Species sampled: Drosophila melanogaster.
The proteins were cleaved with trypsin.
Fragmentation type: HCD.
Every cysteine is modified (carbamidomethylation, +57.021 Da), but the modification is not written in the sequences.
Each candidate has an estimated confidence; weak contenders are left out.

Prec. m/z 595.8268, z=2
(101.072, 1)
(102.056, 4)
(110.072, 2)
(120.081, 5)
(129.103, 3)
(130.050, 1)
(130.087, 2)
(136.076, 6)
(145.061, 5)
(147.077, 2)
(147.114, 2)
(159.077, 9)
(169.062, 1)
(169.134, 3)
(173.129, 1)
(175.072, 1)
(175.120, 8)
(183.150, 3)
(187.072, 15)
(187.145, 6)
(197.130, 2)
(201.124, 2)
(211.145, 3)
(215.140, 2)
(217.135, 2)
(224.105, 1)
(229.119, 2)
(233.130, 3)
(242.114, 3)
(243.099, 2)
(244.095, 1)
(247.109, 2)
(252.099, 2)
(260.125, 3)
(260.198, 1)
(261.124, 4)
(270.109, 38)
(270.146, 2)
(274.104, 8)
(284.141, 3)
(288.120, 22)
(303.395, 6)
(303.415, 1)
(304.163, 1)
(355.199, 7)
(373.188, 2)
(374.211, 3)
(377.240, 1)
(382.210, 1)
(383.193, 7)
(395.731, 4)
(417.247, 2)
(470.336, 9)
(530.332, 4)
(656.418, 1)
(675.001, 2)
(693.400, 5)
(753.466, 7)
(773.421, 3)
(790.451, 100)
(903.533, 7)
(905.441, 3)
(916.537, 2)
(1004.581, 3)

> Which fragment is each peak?
175.12: y1+
304.16: y2+
417.25: y3+
530.33: y4+
693.40: y5+
790.45: y6+
395.73: y6++
903.53: y7+
1004.58: y8+
187.07: b2+
288.12: b3+
773.42: y6-NH3+
169.06: b2-H2O+
270.11: b3-H2O+
383.19: b4-H2O+
159.08: a2+
260.13: a3+
183.15: int(IP-CO)
187.15: int(TI-CO)
197.13: int(TI-H2O)
211.15: int(IP)
215.14: int(TI)
233.13: int(PY-CO)
261.12: int(PY)
374.21: int(IPY)
102.06: immonium E
136.08: immonium Y

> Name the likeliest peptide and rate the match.
DATIPYLLER
Estimated confidence: 99%
Lower-ranked matches: none

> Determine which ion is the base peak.
The peak at m/z 790.451 comes from y6+, that is, the last 6 residues (PYLLER), charge 1+.

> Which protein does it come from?
Short/branched chain specific acyl-CoA dehydrogenase, mitochondrial (CG3902, Q95U46), residues 290 to 299; the same sequence is also encoded elsewhere (other genes: 1).

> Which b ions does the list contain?
b2 and b3.

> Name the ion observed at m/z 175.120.
m/z 175.120 is identified as y1+, representing the last residue (R), charge 1+.